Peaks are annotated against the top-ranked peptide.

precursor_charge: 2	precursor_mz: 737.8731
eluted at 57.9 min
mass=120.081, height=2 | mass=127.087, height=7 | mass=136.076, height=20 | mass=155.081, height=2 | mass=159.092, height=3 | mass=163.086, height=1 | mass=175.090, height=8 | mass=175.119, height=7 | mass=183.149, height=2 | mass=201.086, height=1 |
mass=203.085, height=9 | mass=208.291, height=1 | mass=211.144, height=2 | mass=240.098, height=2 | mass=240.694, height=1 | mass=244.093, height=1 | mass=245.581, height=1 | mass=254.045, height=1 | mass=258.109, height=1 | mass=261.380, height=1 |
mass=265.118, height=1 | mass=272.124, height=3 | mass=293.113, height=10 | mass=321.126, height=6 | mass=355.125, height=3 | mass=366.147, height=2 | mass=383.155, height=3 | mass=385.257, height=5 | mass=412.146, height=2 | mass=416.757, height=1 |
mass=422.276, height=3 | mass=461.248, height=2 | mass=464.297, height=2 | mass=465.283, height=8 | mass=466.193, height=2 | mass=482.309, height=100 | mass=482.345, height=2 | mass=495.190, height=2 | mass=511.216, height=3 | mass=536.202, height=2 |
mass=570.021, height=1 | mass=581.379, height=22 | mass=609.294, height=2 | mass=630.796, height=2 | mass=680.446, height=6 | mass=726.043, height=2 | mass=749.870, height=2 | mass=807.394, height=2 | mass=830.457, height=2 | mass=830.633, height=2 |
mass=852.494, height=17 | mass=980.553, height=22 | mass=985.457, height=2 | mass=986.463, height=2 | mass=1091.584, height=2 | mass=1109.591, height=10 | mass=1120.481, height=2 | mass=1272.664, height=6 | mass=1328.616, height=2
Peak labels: y1 175.119; y3 385.257; y4 482.309; y5 581.379; y6 680.446; y8 852.494; y9 980.553; y10 1109.591; y11 1272.664; b2 203.085; b3 366.147; b4 495.190; y4-18 464.297; y4-17 465.283; y10-18 1091.584; a2 175.090; int PL-28 183.149; int PL 211.144; int EQ-18 240.098; int QD 244.093; int EQ 258.109; int YE-28 265.118; int DGV 272.124; int YE 293.113; int YEQD 536.202; immonium Y 136.076
Peptide call: AMYEQDGVVPPLR [0.99]
Mods: none; Elemental formula: C65H103N17O20S; Theoretical neutral mass: 1473.7286 Da; Mass error: +2.1 ppm; Source protein: Sulfurtransferase (THSYN_18820, A0A2K8UBJ0); Location: 51-63; Taxon: Candidatus Thiodictyon; Measured neutral mass: 1473.732 Da

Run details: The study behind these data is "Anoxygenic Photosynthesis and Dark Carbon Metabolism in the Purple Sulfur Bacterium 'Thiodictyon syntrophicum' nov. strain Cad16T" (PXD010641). Derived from Candidatus Thiodictyon syntrophicum str. Cad16. Cell pellets lysed in sodium deoxycholate, sonicated, digested with iST kit; nanoLC C18 column, Q Exactive DDA, label-free quantification with MaxQuant. Recorded for this sample: strain: Cad16T; genome: GCA_002813775.1; material: cells from in situ dialysis bag culture; medium: autotrophic Pfennig's medium II; setting: Lake Cadagno chemocline, in situ. Proteins were subjected to digestion with trypsin. Note that the data were acquired on Q Exactive with HCD fragmentation.